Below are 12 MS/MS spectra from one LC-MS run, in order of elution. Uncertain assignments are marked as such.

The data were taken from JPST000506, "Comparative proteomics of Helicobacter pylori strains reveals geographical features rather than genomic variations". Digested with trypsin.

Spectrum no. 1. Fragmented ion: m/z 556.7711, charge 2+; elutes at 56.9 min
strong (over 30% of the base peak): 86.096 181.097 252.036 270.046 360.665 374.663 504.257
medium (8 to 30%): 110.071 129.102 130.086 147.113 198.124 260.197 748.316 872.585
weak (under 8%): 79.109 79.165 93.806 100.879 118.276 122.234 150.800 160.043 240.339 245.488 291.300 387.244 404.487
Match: no confident match

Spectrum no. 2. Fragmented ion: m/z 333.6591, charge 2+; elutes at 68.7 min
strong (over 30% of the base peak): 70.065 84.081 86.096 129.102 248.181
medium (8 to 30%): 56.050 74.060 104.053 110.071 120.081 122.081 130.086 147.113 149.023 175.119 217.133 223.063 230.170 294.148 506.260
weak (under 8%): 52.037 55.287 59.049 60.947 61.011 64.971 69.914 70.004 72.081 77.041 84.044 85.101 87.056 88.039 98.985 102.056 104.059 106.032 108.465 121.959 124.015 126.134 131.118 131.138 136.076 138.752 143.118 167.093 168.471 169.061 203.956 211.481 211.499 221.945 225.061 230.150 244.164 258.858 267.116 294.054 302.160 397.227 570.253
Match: no reliable match

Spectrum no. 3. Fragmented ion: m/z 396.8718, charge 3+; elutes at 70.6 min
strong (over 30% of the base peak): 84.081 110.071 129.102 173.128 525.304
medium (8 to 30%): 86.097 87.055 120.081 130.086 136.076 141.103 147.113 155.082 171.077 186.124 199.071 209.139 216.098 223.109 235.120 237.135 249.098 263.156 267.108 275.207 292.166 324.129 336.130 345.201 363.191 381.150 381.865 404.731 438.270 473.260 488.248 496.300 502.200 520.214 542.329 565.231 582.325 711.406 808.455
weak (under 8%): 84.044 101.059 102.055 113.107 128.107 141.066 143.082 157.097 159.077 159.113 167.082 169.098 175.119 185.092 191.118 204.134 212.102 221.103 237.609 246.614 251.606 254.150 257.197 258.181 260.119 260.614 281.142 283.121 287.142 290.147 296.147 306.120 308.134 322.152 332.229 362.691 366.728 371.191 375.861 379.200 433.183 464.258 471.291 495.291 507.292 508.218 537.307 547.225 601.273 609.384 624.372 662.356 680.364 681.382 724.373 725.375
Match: NEHKKEEFK [45%] / something unlisted [55%]
Peaks accounted for: {"147.11": "y1", "680.36": "y5", "808.46": "y6", "404.73": "y6²⁺", "473.26": "y7²⁺", "381.15": "b3", "129.10": "y1-H2O", "130.09": "y1-NH3", "662.36": "y5-H2O", "464.26": "y7-H2O²⁺", "246.61": "b4-NH3²⁺", "87.06": "a1", "216.10": "a2", "84.04": "Imm-E-H2O", "84.08": "Imm-K-NH3", "102.06": "Imm-E", "110.07": "Imm-H", "120.08": "Imm-F"}

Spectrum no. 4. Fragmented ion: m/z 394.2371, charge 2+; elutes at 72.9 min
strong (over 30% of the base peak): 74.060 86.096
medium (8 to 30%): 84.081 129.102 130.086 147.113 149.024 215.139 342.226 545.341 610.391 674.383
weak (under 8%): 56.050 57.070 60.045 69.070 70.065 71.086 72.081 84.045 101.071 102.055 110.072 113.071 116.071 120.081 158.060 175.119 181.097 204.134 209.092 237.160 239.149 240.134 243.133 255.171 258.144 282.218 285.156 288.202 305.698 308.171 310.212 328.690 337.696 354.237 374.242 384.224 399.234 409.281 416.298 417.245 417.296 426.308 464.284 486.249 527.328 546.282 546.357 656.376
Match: LEKAAQK [65%] / something unlisted [35%]
Peaks accounted for: {"147.11": "y1", "417.25": "y4", "545.34": "y5", "674.38": "y6", "337.70": "y6²⁺", "243.13": "b2", "129.10": "y1-H2O", "130.09": "y1-NH3", "258.14": "y2-NH3", "399.23": "y4-H2O", "656.38": "y6-H2O", "328.69": "y6-H2O²⁺", "215.14": "a2", "84.05": "Imm-E-H2O", "84.08": "Imm-K-NH3", "86.10": "Imm-L/I", "101.07": "Imm-Q", "102.06": "Imm-E"}

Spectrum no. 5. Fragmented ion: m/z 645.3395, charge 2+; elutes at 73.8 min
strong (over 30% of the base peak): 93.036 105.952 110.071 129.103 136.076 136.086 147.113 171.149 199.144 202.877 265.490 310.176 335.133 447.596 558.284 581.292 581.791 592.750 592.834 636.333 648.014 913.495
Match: unassigned

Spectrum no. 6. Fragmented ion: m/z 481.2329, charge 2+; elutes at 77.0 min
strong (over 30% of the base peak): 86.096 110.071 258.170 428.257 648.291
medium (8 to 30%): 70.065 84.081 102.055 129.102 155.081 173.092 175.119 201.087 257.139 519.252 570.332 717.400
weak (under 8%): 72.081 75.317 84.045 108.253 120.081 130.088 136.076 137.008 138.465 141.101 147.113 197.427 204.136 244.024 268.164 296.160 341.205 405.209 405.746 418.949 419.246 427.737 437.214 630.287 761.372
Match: EAIENTER [90%]
Bonds covered: 5 of 7 | Taxon: Helicobacter pylori
Peaks accounted for: {"175.12": "y1", "405.21": "y3", "519.25": "y4", "648.29": "y5", "761.37": "y6", "201.09": "b2", "630.29": "y5-H2O", "296.16": "b3-H2O", "102.06": "a1", "173.09": "a2", "84.05": "Imm-E-H2O", "86.10": "Imm-L/I"}

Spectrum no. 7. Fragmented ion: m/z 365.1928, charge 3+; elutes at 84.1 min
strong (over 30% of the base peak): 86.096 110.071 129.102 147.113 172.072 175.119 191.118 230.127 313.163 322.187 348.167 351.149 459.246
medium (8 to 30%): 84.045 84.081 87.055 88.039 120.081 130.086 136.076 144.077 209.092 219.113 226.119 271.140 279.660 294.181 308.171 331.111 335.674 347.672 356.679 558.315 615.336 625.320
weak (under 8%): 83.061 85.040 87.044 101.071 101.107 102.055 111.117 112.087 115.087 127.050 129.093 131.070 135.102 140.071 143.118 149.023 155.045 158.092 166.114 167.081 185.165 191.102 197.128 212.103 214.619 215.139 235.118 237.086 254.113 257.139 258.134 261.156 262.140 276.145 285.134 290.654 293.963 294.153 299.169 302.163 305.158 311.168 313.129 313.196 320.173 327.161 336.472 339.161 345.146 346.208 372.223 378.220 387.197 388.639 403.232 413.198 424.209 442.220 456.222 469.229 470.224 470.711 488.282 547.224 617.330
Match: no peptide assigned

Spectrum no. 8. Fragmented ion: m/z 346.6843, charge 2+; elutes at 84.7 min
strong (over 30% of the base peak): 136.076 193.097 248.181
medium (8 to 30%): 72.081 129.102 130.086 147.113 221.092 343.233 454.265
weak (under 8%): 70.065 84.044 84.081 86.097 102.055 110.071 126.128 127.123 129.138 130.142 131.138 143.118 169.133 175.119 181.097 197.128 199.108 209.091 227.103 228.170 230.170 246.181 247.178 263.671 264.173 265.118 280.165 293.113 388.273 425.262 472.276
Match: unassigned

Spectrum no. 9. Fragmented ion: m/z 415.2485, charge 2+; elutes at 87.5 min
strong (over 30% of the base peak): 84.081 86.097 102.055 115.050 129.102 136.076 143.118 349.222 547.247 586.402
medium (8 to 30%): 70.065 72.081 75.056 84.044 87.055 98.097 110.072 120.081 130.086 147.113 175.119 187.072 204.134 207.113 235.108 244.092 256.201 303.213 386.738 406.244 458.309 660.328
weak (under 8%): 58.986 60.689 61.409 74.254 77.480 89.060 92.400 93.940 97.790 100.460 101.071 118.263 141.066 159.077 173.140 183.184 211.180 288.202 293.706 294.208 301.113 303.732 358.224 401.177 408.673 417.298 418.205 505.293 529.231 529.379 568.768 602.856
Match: GGEGLLRK [85%] / something unlisted [15%]
Bonds covered: 6 of 7 | Taxon: Helicobacter pylori
Peaks accounted for: {"147.11": "y1", "303.21": "y2", "529.38": "y4", "586.40": "y5", "293.71": "y5²⁺", "358.22": "y6²⁺", "386.74": "y7²⁺", "115.05": "b2", "244.09": "b3", "301.11": "b4", "129.10": "y1-H2O", "130.09": "y1-NH3", "349.22": "y6-H2O²⁺", "87.06": "a2", "406.24": "parent-H2O²⁺", "84.04": "Imm-E-H2O", "84.08": "Imm-K-NH3", "86.10": "Imm-L/I", "102.06": "Imm-E"}

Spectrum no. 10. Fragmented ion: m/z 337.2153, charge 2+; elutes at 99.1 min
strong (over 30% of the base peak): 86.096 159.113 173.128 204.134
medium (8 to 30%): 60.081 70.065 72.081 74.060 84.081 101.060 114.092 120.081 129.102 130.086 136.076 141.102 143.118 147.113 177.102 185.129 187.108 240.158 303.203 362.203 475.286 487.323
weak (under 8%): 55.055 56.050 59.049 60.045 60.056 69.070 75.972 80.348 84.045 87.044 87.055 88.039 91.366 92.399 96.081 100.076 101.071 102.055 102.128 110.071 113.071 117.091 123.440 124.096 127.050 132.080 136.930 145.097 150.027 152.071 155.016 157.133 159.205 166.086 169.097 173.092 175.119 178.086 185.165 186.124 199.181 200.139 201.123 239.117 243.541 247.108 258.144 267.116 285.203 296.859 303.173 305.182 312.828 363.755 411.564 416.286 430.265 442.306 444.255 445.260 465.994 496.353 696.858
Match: no reliable match

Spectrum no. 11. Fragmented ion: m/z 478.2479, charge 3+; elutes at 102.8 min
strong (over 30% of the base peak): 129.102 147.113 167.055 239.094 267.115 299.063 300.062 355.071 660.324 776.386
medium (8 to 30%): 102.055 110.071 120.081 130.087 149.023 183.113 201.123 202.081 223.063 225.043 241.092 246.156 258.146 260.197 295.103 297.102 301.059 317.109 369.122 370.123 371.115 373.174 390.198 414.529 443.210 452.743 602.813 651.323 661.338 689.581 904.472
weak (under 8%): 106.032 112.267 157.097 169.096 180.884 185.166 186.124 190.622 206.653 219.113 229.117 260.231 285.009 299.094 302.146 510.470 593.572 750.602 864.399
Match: no peptide assigned

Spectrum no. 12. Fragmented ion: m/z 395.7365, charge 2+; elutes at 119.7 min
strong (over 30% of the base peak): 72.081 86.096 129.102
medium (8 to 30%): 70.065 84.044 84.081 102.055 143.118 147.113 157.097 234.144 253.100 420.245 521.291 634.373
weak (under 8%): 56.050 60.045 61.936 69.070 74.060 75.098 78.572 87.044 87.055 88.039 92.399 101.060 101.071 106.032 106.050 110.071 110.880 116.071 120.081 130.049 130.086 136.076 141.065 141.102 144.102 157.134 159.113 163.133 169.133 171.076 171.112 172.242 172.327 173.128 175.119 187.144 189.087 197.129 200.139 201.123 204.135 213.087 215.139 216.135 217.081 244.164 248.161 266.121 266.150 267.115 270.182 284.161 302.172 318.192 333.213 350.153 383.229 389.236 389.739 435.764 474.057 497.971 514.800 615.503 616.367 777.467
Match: GVLTSVSK [95%]
Bonds covered: 6 of 7
Peaks accounted for: {"147.11": "y1", "234.14": "y2", "333.21": "y3", "420.25": "y4", "521.29": "y5", "634.37": "y6", "157.10": "b2", "270.18": "b3", "130.09": "y1-NH3", "216.14": "y2-H2O", "616.37": "y6-H2O", "129.10": "a2", "171.08": "int(TS-H2O)", "187.14": "int(LT-CO)", "189.09": "int(TS)", "197.13": "int(LT-H2O)", "215.14": "int(LT)", "284.16": "int(LTS-H2O)", "302.17": "int(LTS)", "60.05": "Imm-S", "72.08": "Imm-V", "74.06": "Imm-T", "84.08": "Imm-K-NH3", "86.10": "Imm-L/I"}